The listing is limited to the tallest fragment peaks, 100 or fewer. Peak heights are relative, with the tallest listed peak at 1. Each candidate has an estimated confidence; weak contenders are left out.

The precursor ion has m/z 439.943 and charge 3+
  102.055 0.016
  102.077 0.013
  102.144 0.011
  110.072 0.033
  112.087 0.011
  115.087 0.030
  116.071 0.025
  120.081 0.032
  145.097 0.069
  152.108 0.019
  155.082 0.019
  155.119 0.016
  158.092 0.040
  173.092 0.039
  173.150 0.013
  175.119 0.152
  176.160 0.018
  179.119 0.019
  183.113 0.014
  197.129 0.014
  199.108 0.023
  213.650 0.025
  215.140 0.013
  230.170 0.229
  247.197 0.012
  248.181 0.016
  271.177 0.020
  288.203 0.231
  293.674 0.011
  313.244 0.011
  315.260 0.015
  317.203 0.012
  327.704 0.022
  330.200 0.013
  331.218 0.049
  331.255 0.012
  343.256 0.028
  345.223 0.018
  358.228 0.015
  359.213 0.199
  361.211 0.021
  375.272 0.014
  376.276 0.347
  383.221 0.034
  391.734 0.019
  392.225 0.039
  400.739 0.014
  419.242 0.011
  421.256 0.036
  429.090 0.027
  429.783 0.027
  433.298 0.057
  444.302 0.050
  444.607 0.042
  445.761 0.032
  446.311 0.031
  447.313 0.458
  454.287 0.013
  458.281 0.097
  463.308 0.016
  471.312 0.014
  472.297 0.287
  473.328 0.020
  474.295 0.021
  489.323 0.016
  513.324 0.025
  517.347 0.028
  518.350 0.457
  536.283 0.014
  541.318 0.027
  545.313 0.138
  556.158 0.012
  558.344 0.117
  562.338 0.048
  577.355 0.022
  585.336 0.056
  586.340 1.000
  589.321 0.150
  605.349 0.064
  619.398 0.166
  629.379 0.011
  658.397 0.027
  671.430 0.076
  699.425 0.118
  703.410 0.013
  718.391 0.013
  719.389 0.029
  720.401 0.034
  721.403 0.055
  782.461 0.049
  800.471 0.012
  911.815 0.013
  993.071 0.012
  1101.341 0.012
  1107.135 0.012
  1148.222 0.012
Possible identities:
#1 (tmt)-ELNITAAK(tmt): 99%
Cleavages seen: 7 of 7
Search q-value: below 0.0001
Precursor neutral mass: 1316.807 Da
Order taken from the database: none
Fragment assignments:
Imm-E 102.055
internal-TA-CO 145.097
internal-TA-H2O 155.082
internal-TA 173.092
internal-IT-H2O 197.129
internal-IT 215.140
tag ion 230.170
a1 331.218
y5-NH3++ 358.228
b1 359.213
y1 376.276
a2 444.302
y2 447.313
b2-H2O 454.287
b2 472.297
y3 518.350
a3 558.344
b3 586.340
y4 619.398
a4 671.430
b4 699.425
b5-H2O 782.461
b5 800.471

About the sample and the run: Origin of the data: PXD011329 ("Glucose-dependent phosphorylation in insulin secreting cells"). The sample comes from Rattus norvegicus. The sample: strain: INS-1E; material: cell lysate; medium: Krebs-Ringer bicarbonate HEPES buffer; multiplexed conditions: high glucose 16.7 mM and low glucose 2.5 mM at 5, 30 and 60 min. The digesting enzyme was trypsin. Analysis was carried out on LTQ Orbitrap Elite.